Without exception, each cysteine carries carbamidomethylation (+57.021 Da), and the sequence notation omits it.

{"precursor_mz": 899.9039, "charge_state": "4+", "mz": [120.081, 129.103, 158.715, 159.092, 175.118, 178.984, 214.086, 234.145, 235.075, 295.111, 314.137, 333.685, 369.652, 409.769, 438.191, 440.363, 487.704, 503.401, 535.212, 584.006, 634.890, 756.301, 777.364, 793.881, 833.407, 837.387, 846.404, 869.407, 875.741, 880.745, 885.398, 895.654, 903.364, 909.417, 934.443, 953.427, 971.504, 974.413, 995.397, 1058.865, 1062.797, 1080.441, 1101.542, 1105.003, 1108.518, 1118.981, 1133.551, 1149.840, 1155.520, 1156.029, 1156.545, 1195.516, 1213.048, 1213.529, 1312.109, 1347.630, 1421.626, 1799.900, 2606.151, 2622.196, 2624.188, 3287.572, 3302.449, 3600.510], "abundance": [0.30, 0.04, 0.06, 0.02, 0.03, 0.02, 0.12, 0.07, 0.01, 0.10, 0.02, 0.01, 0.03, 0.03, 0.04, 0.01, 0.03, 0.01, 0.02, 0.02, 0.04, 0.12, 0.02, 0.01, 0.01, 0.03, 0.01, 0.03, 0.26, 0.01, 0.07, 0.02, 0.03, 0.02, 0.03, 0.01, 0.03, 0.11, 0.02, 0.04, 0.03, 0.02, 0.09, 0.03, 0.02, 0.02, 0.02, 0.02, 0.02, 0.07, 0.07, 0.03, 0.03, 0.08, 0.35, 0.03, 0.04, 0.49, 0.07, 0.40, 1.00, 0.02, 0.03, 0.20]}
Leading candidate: FM(+15.99)VQSM(+15.99)FAPTDTSDMEAVWKEAKPEDLMDSK, probability 90%
Mods: oxidation on M2 and oxidation on M6 | Chemical formula: C155H238N36O54S4 | Intensity explained: 28% | Bonds covered: 9 of 30 | Neutral mass: 3595.586 Da
Fragment matches: y2+ = 234.145; y10+ = 1133.551; y19++ = 1105.003; y20++ = 1155.520; y21++ = 1213.048; y23++ = 1312.109; y24++ = 1347.630; y29+ = 3302.449; b2+ = 295.111; b6+ = 756.301; b7+ = 903.364; b8+ = 974.413; y1-H2O+ = 129.103; y23-NH3+ = 2606.151; b10-CH4SO+ = 1108.518; precursor-NH3++++ = 895.654; int. PTD = 314.137; immonium F = 120.081; immonium W = 159.092

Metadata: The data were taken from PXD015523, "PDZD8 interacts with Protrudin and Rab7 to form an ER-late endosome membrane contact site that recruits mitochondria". Sample species: Homo sapiens. The protease here was trypsin. The data come from Q Exactive Plus. The peak lists were processed by MaxQuant, which moves fragments of known charge to their 1+ m/z.